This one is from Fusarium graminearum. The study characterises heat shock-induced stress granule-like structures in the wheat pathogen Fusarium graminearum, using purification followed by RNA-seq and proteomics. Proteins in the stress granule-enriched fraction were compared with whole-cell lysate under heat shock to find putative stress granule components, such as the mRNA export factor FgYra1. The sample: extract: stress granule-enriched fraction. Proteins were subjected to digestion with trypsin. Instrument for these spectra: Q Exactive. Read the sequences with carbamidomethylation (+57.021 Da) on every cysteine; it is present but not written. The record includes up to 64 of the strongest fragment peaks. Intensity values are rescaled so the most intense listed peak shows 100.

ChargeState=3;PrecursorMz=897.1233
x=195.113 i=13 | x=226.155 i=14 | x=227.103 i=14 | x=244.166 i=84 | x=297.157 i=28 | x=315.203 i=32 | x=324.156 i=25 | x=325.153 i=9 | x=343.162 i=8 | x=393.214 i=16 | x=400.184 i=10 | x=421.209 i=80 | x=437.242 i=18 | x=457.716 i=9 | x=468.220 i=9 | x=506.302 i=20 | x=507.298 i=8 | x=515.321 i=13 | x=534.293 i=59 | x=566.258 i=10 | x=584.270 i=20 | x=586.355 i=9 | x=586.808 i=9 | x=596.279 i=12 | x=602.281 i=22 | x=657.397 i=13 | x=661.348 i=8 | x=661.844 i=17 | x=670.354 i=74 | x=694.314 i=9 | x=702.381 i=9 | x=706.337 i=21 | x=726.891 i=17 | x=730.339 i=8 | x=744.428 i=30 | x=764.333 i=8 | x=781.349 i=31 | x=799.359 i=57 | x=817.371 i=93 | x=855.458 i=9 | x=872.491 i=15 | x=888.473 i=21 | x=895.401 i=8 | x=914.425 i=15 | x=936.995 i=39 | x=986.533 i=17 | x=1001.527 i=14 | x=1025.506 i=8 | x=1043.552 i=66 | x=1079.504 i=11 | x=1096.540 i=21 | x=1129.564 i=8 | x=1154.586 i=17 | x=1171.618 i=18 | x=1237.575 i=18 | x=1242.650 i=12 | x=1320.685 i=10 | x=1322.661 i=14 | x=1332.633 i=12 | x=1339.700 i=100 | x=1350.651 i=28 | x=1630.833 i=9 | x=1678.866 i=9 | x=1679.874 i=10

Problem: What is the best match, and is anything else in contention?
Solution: {"SPTGSTASQPPPELPAQGNQSAASLAPK": "near certain, 99%"}

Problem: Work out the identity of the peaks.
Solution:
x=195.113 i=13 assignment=internal PP | x=226.155 i=14 assignment=y2-H2O+ | x=227.103 i=14 assignment=internal PE | x=244.166 i=84 assignment=y2+ | x=297.157 i=28 assignment=internal PAQ | x=315.203 i=32 assignment=y3+ | x=324.156 i=25 assignment=internal PPE | x=325.153 i=9 assignment=b4-H2O+ | x=343.162 i=8 assignment=b4+ | x=393.214 i=16 assignment=unknown | x=400.184 i=10 assignment=unknown | x=421.209 i=80 assignment=internal PPPE | x=437.242 i=18 assignment=internal PPEL | x=457.716 i=9 assignment=unknown | x=468.220 i=9 assignment=internal PAQGN | x=506.302 i=20 assignment=unknown | x=507.298 i=8 assignment=unknown | x=515.321 i=13 assignment=y5+ | x=534.293 i=59 assignment=internal PPPEL | x=566.258 i=10 assignment=unknown | x=584.270 i=20 assignment=b7-H2O+ | x=586.355 i=9 assignment=y6+ | x=586.808 i=9 assignment=unknown | x=596.279 i=12 assignment=internal PAQGNQ | x=602.281 i=22 assignment=b7+ | x=657.397 i=13 assignment=y7+ | x=661.348 i=8 assignment=y14-H2O++ | x=661.844 i=17 assignment=y14-NH3++ | x=670.354 i=74 assignment=y14++ | x=694.314 i=9 assignment=unknown | x=702.381 i=9 assignment=unknown | x=706.337 i=21 assignment=unknown | x=726.891 i=17 assignment=y15++ | x=730.339 i=8 assignment=unknown | x=744.428 i=30 assignment=y8+ | x=764.333 i=8 assignment=unknown | x=781.349 i=31 assignment=unknown | x=799.359 i=57 assignment=b9-H2O+ | x=817.371 i=93 assignment=b9+ | x=855.458 i=9 assignment=y9-NH3+ | x=872.491 i=15 assignment=y9+ | x=888.473 i=21 assignment=y18++ | x=895.401 i=8 assignment=unknown | x=914.425 i=15 assignment=b10+ | x=936.995 i=39 assignment=y19++ | x=986.533 i=17 assignment=y10+ | x=1001.527 i=14 assignment=unknown | x=1025.506 i=8 assignment=unknown | x=1043.552 i=66 assignment=y11+ | x=1079.504 i=11 assignment=unknown | x=1096.540 i=21 assignment=unknown | x=1129.564 i=8 assignment=unknown | x=1154.586 i=17 assignment=y12-NH3+ | x=1171.618 i=18 assignment=y12+ | x=1237.575 i=18 assignment=b13+ | x=1242.650 i=12 assignment=y13+ | x=1320.685 i=10 assignment=unknown | x=1322.661 i=14 assignment=y14-NH3+ | x=1332.633 i=12 assignment=unknown | x=1339.700 i=100 assignment=y14+ | x=1350.651 i=28 assignment=b14+ | x=1630.833 i=9 assignment=unknown | x=1678.866 i=9 assignment=y17+ | x=1679.874 i=10 assignment=y17+ isotope

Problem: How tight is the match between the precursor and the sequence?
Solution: m/z (calc) = 897.1191; error = +4.7 ppm.